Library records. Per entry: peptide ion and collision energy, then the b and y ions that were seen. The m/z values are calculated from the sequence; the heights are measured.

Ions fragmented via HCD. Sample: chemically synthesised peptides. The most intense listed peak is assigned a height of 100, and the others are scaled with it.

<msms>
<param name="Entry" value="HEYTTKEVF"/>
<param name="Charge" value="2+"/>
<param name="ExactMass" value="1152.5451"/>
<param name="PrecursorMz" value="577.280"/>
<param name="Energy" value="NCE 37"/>
<mz>267.109 445.206 166.086 632.267 430.172 265.155 494.740 760.362 531.220 889.405 522.292 887.451 988.473 380.685 1016.494</mz>
<RelativeIntensity>100.0 55.0 30.0 25.0 23.0 18.0 17.0 17.0 16.0 7.0 5.0 3.0 2.0 1.0 1.0</RelativeIntensity>
<label>"b2" "b7^2" "y1" "b5" "b3" "y2" "b8^2" "b6" "b4" "b7" "y4" "y7" "b8" "b6^2" "y8"</label>
</msms>

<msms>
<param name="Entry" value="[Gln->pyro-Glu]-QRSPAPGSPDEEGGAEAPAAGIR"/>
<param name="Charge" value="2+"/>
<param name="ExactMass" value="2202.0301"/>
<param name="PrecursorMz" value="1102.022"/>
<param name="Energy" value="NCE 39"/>
<mz>175.119 976.448 268.140 655.389 969.511 1227.596 523.262 584.352 355.172 1439.676 1098.554 1548.656 764.369 1680.782 840.895 345.224 1234.533 784.431 1105.491 416.262</mz>
<RelativeIntensity>100.0 85.0 79.0 75.0 75.0 71.0 55.0 54.0 35.0 34.0 28.0 25.0 24.0 21.0 20.0 18.0 17.0 16.0 13.0 12.0</RelativeIntensity>
<label>"y1" "b10" "b2" "y7" "y11" "y13" "b5" "y6" "b3" "y15" "y12" "b16" "b8" "y18" "y18^2" "y3" "b12" "y8" "b11" "y4"</label>
</msms>

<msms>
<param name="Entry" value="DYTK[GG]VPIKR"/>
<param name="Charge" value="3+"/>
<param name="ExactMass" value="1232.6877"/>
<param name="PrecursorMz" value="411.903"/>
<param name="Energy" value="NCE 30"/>
<mz>513.351 478.306 612.419 427.782 175.119 257.179 279.098 303.214 416.298 306.713 559.838 380.145 854.557</mz>
<RelativeIntensity>100.0 52.0 40.0 14.0 13.0 12.0 8.0 7.0 6.0 3.0 3.0 2.0 2.0</RelativeIntensity>
<label>"y4" "y7^2" "y5" "y6^2" "y1" "y4^2" "b2" "y2" "y3" "y5^2" "y8^2" "b3" "y6"</label>
</msms>

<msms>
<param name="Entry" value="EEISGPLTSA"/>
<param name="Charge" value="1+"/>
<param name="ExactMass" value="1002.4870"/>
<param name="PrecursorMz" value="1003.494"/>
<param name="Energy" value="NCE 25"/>
<mz>488.271 545.293 827.415 632.325 726.367 745.409 914.447 613.283 278.135 259.092 372.177 459.209 516.230</mz>
<RelativeIntensity>100.0 80.0 76.0 70.0 45.0 27.0 25.0 18.0 11.0 6.0 6.0 5.0 5.0</RelativeIntensity>
<label>"y5" "y6" "b8" "y7" "b7" "y8" "b9" "b6" "y3" "b2" "b3" "b4" "b5"</label>
</msms>

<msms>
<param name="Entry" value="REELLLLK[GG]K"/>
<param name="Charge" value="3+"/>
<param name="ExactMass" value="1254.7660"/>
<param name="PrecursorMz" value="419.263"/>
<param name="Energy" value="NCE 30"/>
<mz>528.278 641.362 415.194 502.335 389.251 615.419 754.446 147.113 286.151 728.503 308.213 867.530 251.671</mz>
<RelativeIntensity>100.0 63.0 56.0 47.0 40.0 35.0 11.0 7.0 4.0 4.0 3.0 3.0 1.0</RelativeIntensity>
<label>"b4" "b5" "b3" "y3" "y2" "y4" "b6" "y1" "b2" "y5" "y4^2" "b7" "y3^2"</label>
</msms>

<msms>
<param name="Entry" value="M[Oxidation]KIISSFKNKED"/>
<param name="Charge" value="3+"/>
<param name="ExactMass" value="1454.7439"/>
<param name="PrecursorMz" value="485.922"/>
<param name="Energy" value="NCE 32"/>
<mz>590.814 134.045 534.272 505.225 633.320 389.222 477.730 276.138 954.453 654.862 390.698 502.306 391.182 780.389 317.164 434.214 676.370 867.421 195.114 589.338 597.339 533.292 263.087 823.438</mz>
<RelativeIntensity>100.0 71.0 68.0 59.0 58.0 51.0 50.0 47.0 47.0 27.0 24.0 24.0 22.0 22.0 20.0 19.0 19.0 16.0 13.0 11.0 11.0 10.0 7.0 7.0</RelativeIntensity>
<label>"y10^2" "y1" "y9^2" "y4" "y5" "b3" "y8^2" "b2" "y8" "y11^2" "y6^2" "b4" "y3" "y6" "y5^2" "y7^2" "b6" "y7" "b3^2" "b5" "b10^2" "b9^2" "y2" "b7"</label>
</msms>

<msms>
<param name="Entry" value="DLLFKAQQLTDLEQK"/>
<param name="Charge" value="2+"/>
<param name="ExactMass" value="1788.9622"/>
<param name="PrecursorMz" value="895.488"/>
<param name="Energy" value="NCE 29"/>
<mz>342.202 229.118 1173.611 517.298 724.891 275.171 651.357 733.373 1301.706 688.403 1102.574 846.457 404.214 489.271 632.325 781.433 974.515 1448.774 147.113 816.461 1273.679 837.975 944.520 1515.805 1057.604 637.343 1158.652 1386.763 617.366 529.306 1643.864 579.830 758.406 822.436 1561.858</mz>
<RelativeIntensity>100.0 80.0 71.1 40.0 37.8 34.4 32.2 32.2 27.8 26.7 25.6 23.3 18.9 18.9 18.9 18.9 17.8 17.8 14.4 14.4 14.4 13.3 10.0 7.8 6.7 5.6 5.6 5.6 4.4 2.2 2.2 1.1 1.1 1.1 1.1</RelativeIntensity>
<label>"b3" "b2" "y10" "y4" "y12^2" "y2" "y11^2" "y6" "y11" "b6" "y9" "y7" "y3" "b4" "y5" "y13^2" "y8" "y12" "y1" "b7" "b11" "y14^2" "b8" "b13" "b9" "b11^2" "b10" "b12" "b5" "b9^2" "b14" "b10^2" "b13^2" "b14^2" "y13"</label>
</msms>